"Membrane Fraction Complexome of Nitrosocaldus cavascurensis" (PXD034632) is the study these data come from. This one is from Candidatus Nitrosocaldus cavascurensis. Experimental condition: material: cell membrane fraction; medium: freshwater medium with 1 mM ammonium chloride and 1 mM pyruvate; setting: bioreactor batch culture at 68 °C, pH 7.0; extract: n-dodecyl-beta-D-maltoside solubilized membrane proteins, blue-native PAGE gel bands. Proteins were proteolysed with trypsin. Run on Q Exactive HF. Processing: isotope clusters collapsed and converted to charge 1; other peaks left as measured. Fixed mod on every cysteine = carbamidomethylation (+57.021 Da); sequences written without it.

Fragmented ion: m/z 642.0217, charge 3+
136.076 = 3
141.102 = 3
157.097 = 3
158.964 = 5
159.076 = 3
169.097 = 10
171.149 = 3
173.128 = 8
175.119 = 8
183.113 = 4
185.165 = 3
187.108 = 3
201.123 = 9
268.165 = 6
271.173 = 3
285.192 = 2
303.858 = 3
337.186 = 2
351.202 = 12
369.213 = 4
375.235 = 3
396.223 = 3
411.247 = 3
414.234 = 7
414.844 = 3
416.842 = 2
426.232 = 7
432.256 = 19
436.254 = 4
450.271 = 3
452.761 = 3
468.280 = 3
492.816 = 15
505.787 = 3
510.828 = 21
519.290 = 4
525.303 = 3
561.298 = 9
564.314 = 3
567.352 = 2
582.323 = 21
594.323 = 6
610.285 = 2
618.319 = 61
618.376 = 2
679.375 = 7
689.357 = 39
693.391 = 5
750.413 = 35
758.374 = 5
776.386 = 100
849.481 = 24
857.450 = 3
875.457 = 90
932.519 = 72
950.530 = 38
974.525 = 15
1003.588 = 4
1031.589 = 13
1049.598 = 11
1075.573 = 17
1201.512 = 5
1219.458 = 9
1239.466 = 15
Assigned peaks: 175.119 [y1] | 375.235 [y3] | 432.256 [y4] | 561.298 [y5] | 618.319 [y6] | 689.357 [y7] | 776.386 [y8] | 875.457 [y9] | 974.525 [y10] | 1075.573 [y11] | 157.097 [b2] | 285.192 [b3] | 414.234 [b4] | 582.323 [b6] | 679.375 [b7] | 750.413 [b8] | 849.481 [b9] | 950.530 [b10] | 1049.598 [b11] | 525.303 [b11²⁺] | 271.173 [y2-NH3] | 758.374 [y8-H2O] | 857.450 [y9-H2O] | 268.165 [b3-NH3] | 396.223 [b4-H2O] | 564.314 [b6-H2O] | 932.519 [b10-H2O] | 1031.589 [b11-H2O] | 141.102 [int(PA-CO)] | 159.076 [int(SA)] | 169.097 [int(PA)] | 173.128 [int(VT-CO)] | 183.113 [int(VT-H2O)] | 187.108 [int(VS)] | 201.123 [int(VT)] | 337.186 [int(PAPA)] | 369.213 [int(PAVT)] | 426.232 [int(KEPA)] | 436.254 [int(PAPAV)] | 468.280 [int(PAVTV)] | 567.352 [int(PAVTVV)]
Rank 1: GVKEPAPAVTVVSAGEGSLR
Chance of being right: 99%
Other candidates: none
Explained intensity: 83%; Backbone bonds with an ion: 16 of 19; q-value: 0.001; Protein: Uncharacterized protein (NCAV_1162, A0A2K5ARU7); Position in protein: 240-259; Peptide ends: one end was not made by the enzyme